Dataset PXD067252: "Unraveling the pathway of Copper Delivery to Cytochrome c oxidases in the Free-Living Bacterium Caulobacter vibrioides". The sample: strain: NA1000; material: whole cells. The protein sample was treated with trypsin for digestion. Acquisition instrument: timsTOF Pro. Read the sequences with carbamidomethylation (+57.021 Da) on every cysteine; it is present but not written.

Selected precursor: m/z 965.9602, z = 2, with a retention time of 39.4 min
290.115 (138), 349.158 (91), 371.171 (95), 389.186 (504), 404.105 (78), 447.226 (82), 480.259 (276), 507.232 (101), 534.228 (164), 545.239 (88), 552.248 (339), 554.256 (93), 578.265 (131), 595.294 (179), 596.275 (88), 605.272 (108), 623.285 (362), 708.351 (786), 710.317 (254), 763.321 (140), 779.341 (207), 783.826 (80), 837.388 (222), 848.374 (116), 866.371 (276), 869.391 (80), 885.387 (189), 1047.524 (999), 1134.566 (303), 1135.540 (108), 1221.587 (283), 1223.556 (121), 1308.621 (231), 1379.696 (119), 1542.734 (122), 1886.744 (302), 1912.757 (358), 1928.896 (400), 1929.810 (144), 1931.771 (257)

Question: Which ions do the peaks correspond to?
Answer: y4 at 480.259, y6 +PM at 708.351, y7 +E at 837.388, y9 +PI at 1047.524, y10 +S at 1134.566, y11 +S at 1221.587, y12 +S at 1308.621, y14 +YA at 1542.734, b3 +SAM at 290.115, b4 +V at 389.186, b5 +Y at 552.248, b6 +A at 623.285, b7 +S at 710.317, b12 at 1223.556, b4-H2O at 371.171, b5-H2O at 534.228, b6-H2O at 605.272, b8-H2O at 779.341, b9-H2O at 866.371, a6 at 595.294

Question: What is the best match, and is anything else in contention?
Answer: SAMVYASSSPIEPMSFAR
Assignment confidence: 0.99

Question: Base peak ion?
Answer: The ion observed at m/z 1047.524 is y9. It represents the last 9 residues (PIEPMSFAR), charge 1+.

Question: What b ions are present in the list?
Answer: b3, b4, b5, b6, b7 and b12.

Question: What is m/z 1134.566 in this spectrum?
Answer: The peak at m/z 1134.566 belongs to y10, i.e. the last 10 residues (SPIEPMSFAR), charge 1+.

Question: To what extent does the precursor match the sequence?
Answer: Calc. m/z 965.9555, error +4.9 ppm.